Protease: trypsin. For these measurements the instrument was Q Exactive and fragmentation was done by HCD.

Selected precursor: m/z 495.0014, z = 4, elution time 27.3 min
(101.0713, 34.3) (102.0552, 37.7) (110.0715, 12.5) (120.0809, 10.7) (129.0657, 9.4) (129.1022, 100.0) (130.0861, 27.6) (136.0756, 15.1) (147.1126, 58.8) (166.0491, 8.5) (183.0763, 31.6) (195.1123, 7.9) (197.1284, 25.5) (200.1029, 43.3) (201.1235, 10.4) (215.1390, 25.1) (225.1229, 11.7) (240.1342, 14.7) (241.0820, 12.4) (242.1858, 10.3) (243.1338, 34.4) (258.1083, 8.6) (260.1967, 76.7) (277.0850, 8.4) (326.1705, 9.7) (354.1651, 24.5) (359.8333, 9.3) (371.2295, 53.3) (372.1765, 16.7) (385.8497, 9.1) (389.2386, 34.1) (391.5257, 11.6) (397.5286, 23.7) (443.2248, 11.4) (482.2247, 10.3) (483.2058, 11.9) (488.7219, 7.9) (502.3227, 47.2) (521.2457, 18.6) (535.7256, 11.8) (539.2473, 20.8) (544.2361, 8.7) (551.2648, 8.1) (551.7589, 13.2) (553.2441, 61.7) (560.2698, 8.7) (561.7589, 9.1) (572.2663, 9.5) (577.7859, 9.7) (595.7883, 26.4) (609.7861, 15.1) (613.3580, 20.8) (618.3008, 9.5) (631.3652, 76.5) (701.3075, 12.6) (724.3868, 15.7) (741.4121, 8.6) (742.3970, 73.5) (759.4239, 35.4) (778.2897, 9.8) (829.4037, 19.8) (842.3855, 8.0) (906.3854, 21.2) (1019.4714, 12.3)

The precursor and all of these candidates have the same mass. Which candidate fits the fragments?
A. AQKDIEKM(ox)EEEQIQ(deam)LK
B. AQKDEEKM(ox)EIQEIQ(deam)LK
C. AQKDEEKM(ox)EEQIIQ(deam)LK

Answer: B, AQKDEEKM(ox)EIQEIQ(deam)LK.

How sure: high
Peak identities: 147.1126 = y1, 260.1967 = y2, 389.2386 = y3, 502.3227 = y4, 631.3652 = y5, 759.4239 = y6, 200.1029 = b2, 443.2248 = b4, 572.2663 = b5, 701.3075 = b6, 829.4037 = b7, 488.7219 = b8++, 553.2441 = b9++, 609.7861 = b10++, 129.1022 = y1-H2O, 130.0861 = y1-NH3, 242.1858 = y2-H2O, 371.2295 = y3-H2O, 613.3580 = y5-H2O, 741.4121 = y6-H2O, 742.3970 = y6-NH3, 183.0763 = b2-NH3, 544.2361 = b9-H2O++, 215.1390 = internal EI-CO, 225.1229 = internal EI-H2O, 243.1338 = internal EI, 258.1083 = internal QE, 277.0850 = internal M(ox)E, 354.1651 = internal EIQ(deam)-H2O, 372.1765 = internal EIQ(deam), 101.0713 = Q immonium, 102.0552 = E immonium